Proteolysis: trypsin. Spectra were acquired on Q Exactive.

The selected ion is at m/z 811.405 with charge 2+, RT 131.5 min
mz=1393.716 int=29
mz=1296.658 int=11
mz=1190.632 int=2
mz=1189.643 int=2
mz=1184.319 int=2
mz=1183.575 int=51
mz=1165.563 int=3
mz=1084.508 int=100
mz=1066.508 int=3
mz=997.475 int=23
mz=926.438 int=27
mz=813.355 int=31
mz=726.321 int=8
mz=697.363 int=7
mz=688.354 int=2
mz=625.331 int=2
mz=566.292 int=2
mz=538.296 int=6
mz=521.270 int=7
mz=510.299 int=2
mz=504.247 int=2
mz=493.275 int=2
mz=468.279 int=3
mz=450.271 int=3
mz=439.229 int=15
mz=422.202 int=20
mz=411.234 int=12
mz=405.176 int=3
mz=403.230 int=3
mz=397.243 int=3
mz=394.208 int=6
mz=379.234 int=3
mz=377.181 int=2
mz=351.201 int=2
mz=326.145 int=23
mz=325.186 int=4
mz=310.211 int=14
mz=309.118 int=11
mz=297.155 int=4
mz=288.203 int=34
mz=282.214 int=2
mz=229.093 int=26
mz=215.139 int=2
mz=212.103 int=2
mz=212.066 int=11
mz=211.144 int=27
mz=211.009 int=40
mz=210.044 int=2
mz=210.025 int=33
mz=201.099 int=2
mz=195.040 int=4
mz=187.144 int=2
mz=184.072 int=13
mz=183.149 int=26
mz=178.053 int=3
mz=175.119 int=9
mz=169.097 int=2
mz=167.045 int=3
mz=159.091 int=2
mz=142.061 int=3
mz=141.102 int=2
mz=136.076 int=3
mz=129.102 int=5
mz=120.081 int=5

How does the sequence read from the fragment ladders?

The precursor at m/z 811.405 with charge 2+ has a neutral mass of 1620.795 Da.

y series | from C-terminus | start H2O + H+ (19.018):
y1 175.119: +156.101 = R
y2 288.203: +113.084 = L/I
y3 403.230: +115.027 = D
y4 566.292: +163.062 = Y
y5 726.321: +160.029 = C(+57.02)
y6 813.355: +87.034 = S
y7 926.438: +113.083 = L/I
y8 997.475: +71.037 = A
y9 1084.508: +87.033 = S
y10 1183.575: +99.067 = V
y11 1296.658: +113.083 = L/I
y12 1393.716: +97.058 = P
Remainder from the last y ion to MH+: 228.09 = a gap (could be M + P, or N + N, in either order)

b ions read from the N-terminal end; the starting point is a proton (1.007):
b2 229.093: +228.086 = a gap (could be M + P, or N + N, in either order)
b3 326.145: +97.052 = P
b4 439.229: +113.084 = L/I
b5 538.296: +99.067 = V
b6 625.331: +87.035 = S

Combined: {228.086}PLVSALSC(cam)YDLR. These steps give only the mass of each gap. Mass does not tell L from I, so L stands for either.

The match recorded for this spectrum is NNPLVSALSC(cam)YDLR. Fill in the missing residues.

NN weighs 228.086, for the gap of 228.086.
Calculated mass 1620.793 Da; observed 1620.795 Da.

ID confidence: confident
Peak assignments: 136.076 -> imm. Y | 175.119 -> y(1) | 183.149 -> int(PL-CO) | 201.099 -> a(2) | 211.144 -> int(PL) | 212.066 -> b(2)-NH3 | 212.103 -> int(NP) | 229.093 -> b(2) | 288.203 -> y(2) | 309.118 -> b(3)-NH3 | 310.211 -> int(PLV) | 325.186 -> int(NPL) | 326.145 -> b(3) | 397.243 -> int(PLVS) | 403.230 -> y(3) | 411.234 -> a(4) | 422.202 -> b(4)-NH3 | 439.229 -> b(4) | 468.279 -> int(PLVSA) | 510.299 -> a(5) | 521.270 -> b(5)-NH3 | 538.296 -> b(5) | 566.292 -> y(4) | 625.331 -> b(6) | 688.354 -> y(12)-H2O²⁺ | 697.363 -> y(12)²⁺ | 726.321 -> y(5) | 813.355 -> y(6) | 926.438 -> y(7) | 997.475 -> y(8) | 1084.508 -> y(9) | 1165.563 -> y(10)-H2O | 1183.575 -> y(10) | 1296.658 -> y(11) | 1393.716 -> y(12)